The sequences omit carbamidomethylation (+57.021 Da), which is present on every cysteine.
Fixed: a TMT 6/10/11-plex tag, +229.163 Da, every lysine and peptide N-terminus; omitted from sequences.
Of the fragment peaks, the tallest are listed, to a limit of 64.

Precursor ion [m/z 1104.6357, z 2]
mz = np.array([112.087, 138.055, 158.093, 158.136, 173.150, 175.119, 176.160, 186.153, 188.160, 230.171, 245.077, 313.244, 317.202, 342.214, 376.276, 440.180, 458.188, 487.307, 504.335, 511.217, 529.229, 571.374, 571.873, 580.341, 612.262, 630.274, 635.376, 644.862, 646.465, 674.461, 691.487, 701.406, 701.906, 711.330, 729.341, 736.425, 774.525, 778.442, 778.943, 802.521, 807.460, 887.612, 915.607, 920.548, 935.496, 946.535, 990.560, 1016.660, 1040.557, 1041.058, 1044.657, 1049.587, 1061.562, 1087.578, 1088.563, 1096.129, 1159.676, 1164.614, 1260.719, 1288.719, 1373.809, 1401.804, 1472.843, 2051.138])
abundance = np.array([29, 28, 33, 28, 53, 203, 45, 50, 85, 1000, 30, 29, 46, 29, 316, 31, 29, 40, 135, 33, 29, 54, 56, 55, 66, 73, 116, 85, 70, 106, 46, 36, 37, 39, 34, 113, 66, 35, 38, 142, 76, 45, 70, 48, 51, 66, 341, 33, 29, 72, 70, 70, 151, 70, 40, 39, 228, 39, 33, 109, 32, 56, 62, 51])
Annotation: 230.17 = cleaved tag, 376.28 = y1, 1159.68 = b6, 802.52 = b3, 504.34 = y2, 635.38 = y3, 736.43 = y4, 1288.72 = b7, 674.46 = b2, 644.86 = b7^2, 807.46 = y5, 915.61 = b4, 1049.59 = y7, 1044.66 = b5, 646.47 = a2, 774.53 = a3, 946.54 = y12^2, 1472.84 = b9, 1401.80 = b8, 580.34 = b6^2, 920.55 = y6, 317.20 = b1, 887.61 = a4, 487.31 = y2-17, 1164.61 = y8, 778.94 = b10-18^2 iso1, 701.91 = b8^2 iso1, 701.41 = b8^2, 778.44 = b10-18^2, 1260.72 = a7, 1016.66 = a5, 1373.81 = a8, 245.08 = int(ED)
Peptide matches:
- SKQLEDELATMQK (0.99)
Modified residues: only the fixed ones; Formula: C87[13C]12H169N20[15N]3O30S; Theoretical neutral mass: 2207.2440 Da; Precursor mass error: +5.8 ppm; Matched intensity: 64%; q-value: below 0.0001; Protein's organism: Mus musculus; Measured neutral mass: 2207.257 Da; Residues the ladder does not order: none

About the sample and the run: Biological source: Mus musculus. Experimental condition: material: skeletal muscle. Digestion: trypsin. Measurements were performed with Q Exactive HF as the instrument.